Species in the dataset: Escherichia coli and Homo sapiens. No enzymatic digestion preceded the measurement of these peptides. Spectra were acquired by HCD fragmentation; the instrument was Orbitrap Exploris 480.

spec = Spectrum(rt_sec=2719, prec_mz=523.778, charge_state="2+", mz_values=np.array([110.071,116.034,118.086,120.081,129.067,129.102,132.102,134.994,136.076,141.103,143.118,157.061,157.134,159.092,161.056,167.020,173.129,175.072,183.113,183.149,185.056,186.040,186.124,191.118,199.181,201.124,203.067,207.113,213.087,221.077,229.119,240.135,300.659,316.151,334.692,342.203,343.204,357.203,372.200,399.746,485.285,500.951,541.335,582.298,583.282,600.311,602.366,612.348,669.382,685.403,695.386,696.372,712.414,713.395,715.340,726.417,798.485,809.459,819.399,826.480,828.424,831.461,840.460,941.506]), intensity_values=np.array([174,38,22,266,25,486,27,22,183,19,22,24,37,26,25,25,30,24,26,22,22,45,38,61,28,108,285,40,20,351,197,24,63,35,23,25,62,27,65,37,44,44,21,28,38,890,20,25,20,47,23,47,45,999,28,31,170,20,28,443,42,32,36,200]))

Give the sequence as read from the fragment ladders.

Precursor m/z 523.778, charge 2+, neutral mass 1045.541 Da.

The b ladder begins at 1.007 (a proton) and is read from the N-terminus:
b(n) 372.200: +371.193 = a gap, left open
b(n) 485.285: +113.085 = L/I
b(n) 600.311: +115.026 = D
b(n) 713.395: +113.084 = L/I
b(n) 826.480: +113.085 = L/I
b(n) 941.506: +115.026 = D
Delta mass, final b ion to full peptide (MH+ minus water): 87.03 = S

What the steps support is {371.193}LDLLDS; they leave the rest open. Any L could be I.

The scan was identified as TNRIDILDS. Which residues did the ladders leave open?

371.193: TNR, 371.192 by calculation
Its calculated mass is 1045.540 Da, and the precursor gives 1045.541.

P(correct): 99%
Explained peaks:
internal ID-CO: 201.124
y2-H2O: 203.067
y2: 221.077
internal ID: 229.119
b5++: 300.659
y3-H2O: 316.151
internal IDI: 342.203
b6++: 357.203
b3: 372.200
b4: 485.285
b5-H2O: 582.298
b5-NH3: 583.282
b5: 600.311
a6: 685.403
b6-H2O: 695.386
b6-NH3: 696.372
b6: 713.395
a7: 798.485
b7-NH3: 809.459
b7: 826.480
y7: 831.461
b8: 941.506